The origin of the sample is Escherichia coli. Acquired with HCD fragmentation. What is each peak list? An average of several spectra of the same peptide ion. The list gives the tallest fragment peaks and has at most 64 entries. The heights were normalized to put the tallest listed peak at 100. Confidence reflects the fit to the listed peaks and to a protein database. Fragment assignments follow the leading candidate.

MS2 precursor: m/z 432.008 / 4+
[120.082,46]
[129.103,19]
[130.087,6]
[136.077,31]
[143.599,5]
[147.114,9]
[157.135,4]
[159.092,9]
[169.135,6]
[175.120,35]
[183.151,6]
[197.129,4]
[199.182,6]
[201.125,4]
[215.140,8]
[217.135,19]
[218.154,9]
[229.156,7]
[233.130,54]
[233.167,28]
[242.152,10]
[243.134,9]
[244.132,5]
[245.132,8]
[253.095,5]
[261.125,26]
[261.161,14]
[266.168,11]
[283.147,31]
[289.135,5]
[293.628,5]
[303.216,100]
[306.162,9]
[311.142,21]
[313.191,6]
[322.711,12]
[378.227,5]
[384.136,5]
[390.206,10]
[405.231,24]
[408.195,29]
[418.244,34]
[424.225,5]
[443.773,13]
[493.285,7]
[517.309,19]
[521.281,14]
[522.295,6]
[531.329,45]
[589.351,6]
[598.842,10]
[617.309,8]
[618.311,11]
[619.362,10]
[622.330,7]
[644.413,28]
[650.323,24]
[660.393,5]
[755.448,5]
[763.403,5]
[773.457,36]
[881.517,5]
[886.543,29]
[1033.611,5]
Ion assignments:
175.120,y1
306.162,y2
405.231,y3
589.351,y5
660.393,y6
242.152,b3
313.191,b4
881.517,b9
289.135,y2-NH3
Top hit: AGIAPIKETLAAAIVMR 0.90
Modifications: none
Cleavages seen: 8 of 16
From protein: Ribosomal RNA large subunit methyltransferase K/L (rlmL, P75864)
Order not fixed by the main ion series: A1-I3, P5-T9, L10-A11, A13-I14